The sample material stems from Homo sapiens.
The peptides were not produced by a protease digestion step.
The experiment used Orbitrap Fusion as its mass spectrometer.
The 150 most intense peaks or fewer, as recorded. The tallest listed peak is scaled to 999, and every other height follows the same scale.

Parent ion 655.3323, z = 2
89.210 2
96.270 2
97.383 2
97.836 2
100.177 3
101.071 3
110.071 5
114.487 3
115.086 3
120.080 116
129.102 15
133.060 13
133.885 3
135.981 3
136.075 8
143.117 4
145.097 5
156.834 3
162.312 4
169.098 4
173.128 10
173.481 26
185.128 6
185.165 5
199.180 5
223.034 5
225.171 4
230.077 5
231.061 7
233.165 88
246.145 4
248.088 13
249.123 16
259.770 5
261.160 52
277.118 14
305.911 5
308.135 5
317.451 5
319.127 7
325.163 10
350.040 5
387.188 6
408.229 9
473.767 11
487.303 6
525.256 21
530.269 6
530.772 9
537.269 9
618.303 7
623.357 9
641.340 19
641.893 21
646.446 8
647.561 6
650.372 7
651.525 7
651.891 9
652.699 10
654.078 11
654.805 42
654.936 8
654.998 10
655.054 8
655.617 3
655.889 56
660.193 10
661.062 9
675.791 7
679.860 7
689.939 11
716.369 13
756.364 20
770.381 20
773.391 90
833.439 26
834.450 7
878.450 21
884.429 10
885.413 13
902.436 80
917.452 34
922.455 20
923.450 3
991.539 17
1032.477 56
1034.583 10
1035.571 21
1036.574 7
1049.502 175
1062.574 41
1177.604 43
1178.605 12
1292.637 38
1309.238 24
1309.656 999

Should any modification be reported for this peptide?
No reportable modification.

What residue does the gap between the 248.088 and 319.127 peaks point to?
gap=71.039; residue=alanine (A); residue mass=71.037

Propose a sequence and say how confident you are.
FLFEGQRIADN (confident, 99%)

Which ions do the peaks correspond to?
y1 = 133.060, y2 = 248.088, y3 = 319.127, y6 = 716.369, y7 = 773.391, y8 = 902.436, y9 = 1049.502, y9^2+ = 525.256, b2 = 261.160, b3 = 408.229, b4 = 537.269, b7 = 878.450, b8 = 991.539, b9 = 1062.574, b10 = 1177.604, y2-18 = 230.077, y2-17 = 231.061, y7-17 = 756.364, y8-18 = 884.429, y8-17 = 885.413, y9-17 = 1032.477, a2 = 233.165, a9 = 1034.583, prec = 1309.656, immonium Q = 101.071, immonium F = 120.080, b10 13C = 1178.605

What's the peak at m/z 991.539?
That peak, m/z 991.539, is b8: the first 8 residues (FLFEGQRI), charge 1+.

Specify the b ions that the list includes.
b2, b3, b4, b7, b8, b9 and b10.

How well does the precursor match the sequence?
Theory gives m/z 655.3304; the error is then +2.9 ppm.